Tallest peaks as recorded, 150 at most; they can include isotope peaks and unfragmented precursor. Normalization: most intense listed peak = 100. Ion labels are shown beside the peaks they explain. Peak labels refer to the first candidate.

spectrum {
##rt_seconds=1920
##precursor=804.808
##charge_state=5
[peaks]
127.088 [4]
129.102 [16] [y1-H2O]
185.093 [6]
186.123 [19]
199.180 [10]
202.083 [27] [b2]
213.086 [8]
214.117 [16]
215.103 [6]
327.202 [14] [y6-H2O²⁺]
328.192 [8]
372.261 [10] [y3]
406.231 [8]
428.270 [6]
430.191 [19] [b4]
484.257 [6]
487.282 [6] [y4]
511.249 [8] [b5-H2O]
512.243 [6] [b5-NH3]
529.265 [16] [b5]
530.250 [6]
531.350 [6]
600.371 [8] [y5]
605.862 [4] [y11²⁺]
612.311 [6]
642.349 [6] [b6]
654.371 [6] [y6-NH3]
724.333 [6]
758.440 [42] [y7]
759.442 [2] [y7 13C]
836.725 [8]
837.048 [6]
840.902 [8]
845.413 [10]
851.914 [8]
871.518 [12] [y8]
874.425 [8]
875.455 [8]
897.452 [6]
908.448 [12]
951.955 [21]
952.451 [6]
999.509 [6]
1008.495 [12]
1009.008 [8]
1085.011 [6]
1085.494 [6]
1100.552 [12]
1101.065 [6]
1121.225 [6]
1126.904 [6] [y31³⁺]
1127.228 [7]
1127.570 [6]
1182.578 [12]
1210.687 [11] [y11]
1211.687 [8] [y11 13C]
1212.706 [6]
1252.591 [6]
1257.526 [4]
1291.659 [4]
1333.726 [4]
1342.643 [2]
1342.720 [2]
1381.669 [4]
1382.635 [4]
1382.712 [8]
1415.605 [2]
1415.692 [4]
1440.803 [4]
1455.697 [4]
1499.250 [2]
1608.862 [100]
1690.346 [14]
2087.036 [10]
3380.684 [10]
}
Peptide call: SNLDVLPDGNSDELGEQHSFGKIELDPELLSALDKPK
P(correct): 90%
Could also be: none
Monoisotopic mass: 4019.0011 Da
Explained intensity: 31%
Observed mass: 4019.004 Da

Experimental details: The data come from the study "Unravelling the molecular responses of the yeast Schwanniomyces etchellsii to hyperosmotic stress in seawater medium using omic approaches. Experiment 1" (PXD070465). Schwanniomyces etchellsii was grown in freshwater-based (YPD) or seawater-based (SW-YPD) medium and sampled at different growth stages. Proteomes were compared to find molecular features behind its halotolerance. The sample: organism: Schwanniomyces etchellsii; strain: CECT 11406; material: yeast cells. The protease used was trypsin. For these measurements the instrument was TripleTOF 6600+.